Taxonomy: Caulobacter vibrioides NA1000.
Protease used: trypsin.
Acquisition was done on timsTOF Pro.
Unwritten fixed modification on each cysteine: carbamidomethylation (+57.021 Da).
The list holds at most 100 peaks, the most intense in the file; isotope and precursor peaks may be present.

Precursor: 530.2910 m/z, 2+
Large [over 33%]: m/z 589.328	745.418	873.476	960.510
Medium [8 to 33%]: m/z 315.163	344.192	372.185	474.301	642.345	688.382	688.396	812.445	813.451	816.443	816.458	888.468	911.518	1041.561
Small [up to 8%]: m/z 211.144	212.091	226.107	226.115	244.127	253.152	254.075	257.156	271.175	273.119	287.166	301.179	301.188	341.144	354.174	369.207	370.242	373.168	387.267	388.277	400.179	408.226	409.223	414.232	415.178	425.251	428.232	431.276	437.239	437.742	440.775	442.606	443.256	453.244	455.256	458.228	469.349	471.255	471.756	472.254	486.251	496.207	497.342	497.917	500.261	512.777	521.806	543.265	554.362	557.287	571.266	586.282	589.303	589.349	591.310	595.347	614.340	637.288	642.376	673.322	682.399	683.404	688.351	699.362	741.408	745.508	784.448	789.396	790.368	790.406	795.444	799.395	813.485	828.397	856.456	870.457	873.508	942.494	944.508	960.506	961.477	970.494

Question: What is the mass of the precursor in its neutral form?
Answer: (m/z − 1.00728) × 2 = 1058.567 Da.

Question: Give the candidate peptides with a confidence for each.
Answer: VSGAGVDSVIR
Certainty: confident, 99%
Lower-ranked matches: none

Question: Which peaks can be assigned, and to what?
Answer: y3 = 387.267 | y4 = 474.301 | y5 = 589.328 | y6 = 688.396 | y7 = 745.418 | y8 = 816.458 | y9 = 873.476 | y9²⁺ = 437.239 | y10 = 960.510 | b3 = 244.127 | b4 = 315.163 | b5 = 372.185 | b6 = 471.255 | b7 = 586.282 | b8 = 673.322 | y2-NH3 = 271.175 | y3-NH3 = 370.242 | y9-NH3 = 856.456 | y9-H2O²⁺ = 428.232 | y10-H2O = 942.494 | b3-H2O = 226.115 | b5-H2O = 354.174 | b6-H2O = 453.244 | a5 = 344.192 | a6 = 443.256 | int(SGAG) = 273.119

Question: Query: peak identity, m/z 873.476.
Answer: m/z 873.476 is identified as y9, representing the last 9 residues (GAGVDSVIR), charge 1+.

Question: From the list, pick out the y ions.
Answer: y3, y4, y5, y6, y7, y8, y9 and y10.

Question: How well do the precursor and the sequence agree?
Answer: Theoretical m/z 530.2933; mass error -4.3 ppm.

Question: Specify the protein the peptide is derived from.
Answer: Transcription antitermination protein NusB (nusB, B8H535), residues 25 to 35.